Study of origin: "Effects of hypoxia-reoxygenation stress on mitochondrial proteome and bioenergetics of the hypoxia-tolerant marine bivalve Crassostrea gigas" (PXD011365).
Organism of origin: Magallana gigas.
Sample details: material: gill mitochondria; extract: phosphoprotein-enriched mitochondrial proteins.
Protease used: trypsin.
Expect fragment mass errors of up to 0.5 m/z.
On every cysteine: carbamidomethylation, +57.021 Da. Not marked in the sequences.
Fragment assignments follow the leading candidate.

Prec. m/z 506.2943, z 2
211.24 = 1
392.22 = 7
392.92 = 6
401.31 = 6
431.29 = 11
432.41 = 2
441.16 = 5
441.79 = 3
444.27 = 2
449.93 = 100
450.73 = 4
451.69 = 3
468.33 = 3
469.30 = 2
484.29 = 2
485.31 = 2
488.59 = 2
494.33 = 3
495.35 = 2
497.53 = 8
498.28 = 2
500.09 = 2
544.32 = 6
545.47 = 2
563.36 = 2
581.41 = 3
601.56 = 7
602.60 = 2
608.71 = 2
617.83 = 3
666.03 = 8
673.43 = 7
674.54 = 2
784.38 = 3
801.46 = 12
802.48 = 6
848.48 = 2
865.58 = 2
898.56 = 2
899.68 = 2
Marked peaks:
431.29 → y4
544.32 → y5 +L
673.43 → y6 +E
801.46 → y7 +Q
401.31 → y7(2+)
898.56 → y8 +P
449.93 → y8(2+)
468.33 → b4
581.41 → b5 +L
865.58 → b8 +GNL
784.38 → y7-NH3
563.36 → b5-H2O
848.48 → b8-NH3
432.41 → y4 13C
545.47 → y5 13C
674.54 → y6 13C
802.48 → y7 13C
Possible identities: {"LPQELGNLK": "99%"}
PTMs: none | Calculated monoisotopic mass: 1010.5760 Da | Precursor mass error: -2.0 ppm | Share of listed intensity explained: 69% | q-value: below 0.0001 | Source protein: Protein lap4 (CGI_10025025, K1QIL3)